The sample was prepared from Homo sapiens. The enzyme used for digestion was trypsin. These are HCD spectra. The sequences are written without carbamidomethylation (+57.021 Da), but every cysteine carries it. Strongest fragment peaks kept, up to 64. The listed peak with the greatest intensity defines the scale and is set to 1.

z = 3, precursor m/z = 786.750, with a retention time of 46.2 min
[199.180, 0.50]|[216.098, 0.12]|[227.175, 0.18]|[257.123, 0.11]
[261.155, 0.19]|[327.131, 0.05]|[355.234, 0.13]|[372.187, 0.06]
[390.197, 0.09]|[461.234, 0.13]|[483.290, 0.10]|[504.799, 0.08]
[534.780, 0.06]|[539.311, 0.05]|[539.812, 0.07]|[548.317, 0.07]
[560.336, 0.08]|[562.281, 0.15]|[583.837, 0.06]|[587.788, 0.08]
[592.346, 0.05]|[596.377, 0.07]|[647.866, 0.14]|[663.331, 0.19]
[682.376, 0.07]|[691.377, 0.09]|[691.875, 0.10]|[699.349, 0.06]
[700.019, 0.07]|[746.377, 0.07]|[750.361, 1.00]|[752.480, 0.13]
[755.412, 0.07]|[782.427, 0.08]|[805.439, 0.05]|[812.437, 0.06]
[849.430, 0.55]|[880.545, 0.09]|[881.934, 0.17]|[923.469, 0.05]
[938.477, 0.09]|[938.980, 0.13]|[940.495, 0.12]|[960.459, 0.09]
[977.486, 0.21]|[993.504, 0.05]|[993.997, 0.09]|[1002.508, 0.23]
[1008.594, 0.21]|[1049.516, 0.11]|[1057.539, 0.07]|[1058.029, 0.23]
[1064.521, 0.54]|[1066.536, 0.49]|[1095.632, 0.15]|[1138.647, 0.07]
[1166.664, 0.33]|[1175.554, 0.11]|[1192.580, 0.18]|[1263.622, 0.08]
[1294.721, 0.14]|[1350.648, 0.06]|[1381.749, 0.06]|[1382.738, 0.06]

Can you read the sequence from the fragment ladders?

The precursor has m/z 786.750 and charge 3+, which gives a neutral mass of 2357.228 Da.

y ions, from the C-terminus, starting at water plus a proton (19.018):
y2 261.155: +242.137 = possibly E + L/I, or K + N
y3 390.197: +129.042 = E
y4 461.234: +71.037 = A
y5 562.281: +101.047 = T
y6 663.331: +101.050 = T
y7 750.361: +87.030 = S
y8 849.430: +99.069 = V
y9 977.486: +128.056 = Q
y10 1064.521: +87.035 = S
y11 1192.580: +128.059 = Q
y12 1263.622: +71.042 = A
y13 1350.648: +87.026 = S
Last y -> MH+ (whole peptide): 1007.59 = an unresolved gap

The b ladder begins at 1.007 (a proton) and is read from the N-terminus:
b2 227.175: +226.168 = perhaps L/I + L/I
b3 355.234: +128.059 = Q
b4 483.290: +128.056 = Q
b5 596.377: +113.087 = L/I
b6 752.480: +156.103 = R
b8 1008.594: +256.114 = perhaps Q + Q
b9 1095.632: +87.038 = S
b10 1166.664: +71.032 = A
b11 1294.721: +128.057 = Q
b12 1381.749: +87.028 = S

Putting the steps together: {226.168}QQLR{256.114}SAQSQVSTTAE{242.137}. This is not a full sequence. Read L as L or I.

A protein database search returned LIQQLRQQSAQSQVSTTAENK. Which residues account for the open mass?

226.168 Da is LI, whose residues add up to 226.168.
256.114 Da is QQ, whose residues add up to 256.117.
242.137 Da is NK, whose residues add up to 242.138.
Total: 2357.230 Da calculated, 2357.228 Da from the precursor.

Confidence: secure, 99%
Ion assignments:
- 261.155: y2
- 390.197: y3
- 461.234: y4
- 562.281: y5
- 663.331: y6
- 750.361: y7
- 849.430: y8
- 977.486: y9
- 1064.521: y10
- 1192.580: y11
- 1263.622: y12
- 1350.648: y13
- 881.934: y16++
- 938.477: y17++
- 1002.508: y18++
- 1066.536: y19++
- 227.175: b2
- 355.234: b3
- 483.290: b4
- 596.377: b5
- 752.480: b6
- 1008.594: b8
- 504.799: b8++
- 1095.632: b9
- 548.317: b9++
- 1166.664: b10
- 583.837: b10++
- 1294.721: b11
- 647.866: b11++
- 1381.749: b12
- 691.377: b12++
- 755.412: b13++
- 372.187: y3-H2O
- 960.459: y9-NH3
- 1175.554: y11-NH3
- 587.788: y11-H2O++
- 993.504: y18-H2O++
- 993.997: y18-NH3++
- 1057.539: y19-H2O++
- 1058.029: y19-NH3++
- 539.311: b9-H2O++
- 682.376: b12-H2O++
- 940.495: b17-H2O++
- 199.180: a2
- 216.098: QS internal
- 257.123: QQ internal
- 539.812: b9-H2O++ isotope
- 691.875: b12++ isotope
- 938.980: y17++ isotope